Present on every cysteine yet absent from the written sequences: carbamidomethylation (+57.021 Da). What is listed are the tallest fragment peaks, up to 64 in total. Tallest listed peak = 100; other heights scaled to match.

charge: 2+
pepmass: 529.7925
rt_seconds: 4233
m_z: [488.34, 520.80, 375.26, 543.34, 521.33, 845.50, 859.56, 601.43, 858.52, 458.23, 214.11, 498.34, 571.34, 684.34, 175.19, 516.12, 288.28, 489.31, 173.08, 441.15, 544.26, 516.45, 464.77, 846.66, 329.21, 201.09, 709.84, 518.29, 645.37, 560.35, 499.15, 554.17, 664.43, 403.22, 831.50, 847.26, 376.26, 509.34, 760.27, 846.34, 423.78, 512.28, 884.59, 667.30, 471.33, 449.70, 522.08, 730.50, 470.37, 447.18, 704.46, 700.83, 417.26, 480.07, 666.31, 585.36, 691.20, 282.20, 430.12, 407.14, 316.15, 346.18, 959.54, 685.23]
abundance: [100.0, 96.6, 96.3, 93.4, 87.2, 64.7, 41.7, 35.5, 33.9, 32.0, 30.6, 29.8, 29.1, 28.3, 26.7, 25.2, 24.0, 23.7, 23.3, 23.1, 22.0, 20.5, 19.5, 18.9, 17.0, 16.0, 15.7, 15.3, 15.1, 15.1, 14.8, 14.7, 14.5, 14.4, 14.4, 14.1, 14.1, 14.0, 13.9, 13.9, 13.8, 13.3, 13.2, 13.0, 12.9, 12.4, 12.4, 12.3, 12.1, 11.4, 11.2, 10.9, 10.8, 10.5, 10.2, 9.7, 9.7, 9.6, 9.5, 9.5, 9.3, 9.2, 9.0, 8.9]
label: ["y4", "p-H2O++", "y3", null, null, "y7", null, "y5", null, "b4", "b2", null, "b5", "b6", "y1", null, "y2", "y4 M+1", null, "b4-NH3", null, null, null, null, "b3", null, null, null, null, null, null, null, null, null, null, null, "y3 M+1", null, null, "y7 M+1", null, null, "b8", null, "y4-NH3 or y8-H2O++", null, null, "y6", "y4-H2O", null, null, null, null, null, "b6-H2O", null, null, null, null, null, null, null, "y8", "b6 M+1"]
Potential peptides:
* VNDEILSIR, probability 0.99
Matched intensity: 48%
Cleavages seen: 8 of 8
From protein: Phospholipase B-like (AB1Y20_021928, A0AB34JFR3)
Residues: 435-443
Organism: Prymnesium parvum
Observed mass: 1057.570 Da

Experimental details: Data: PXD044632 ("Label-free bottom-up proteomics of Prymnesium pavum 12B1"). organism=Prymnesium parvum. The sample: strain: 12B1; material: lyophilized cell pellet; extract: tryptic peptides (urea/SDS lysate). The protease here was trypsin. Mass spectrometer: Orbitrap Fusion. Fragmentation method: CID. Fragment masses are of low resolution, good to about 0.5 m/z.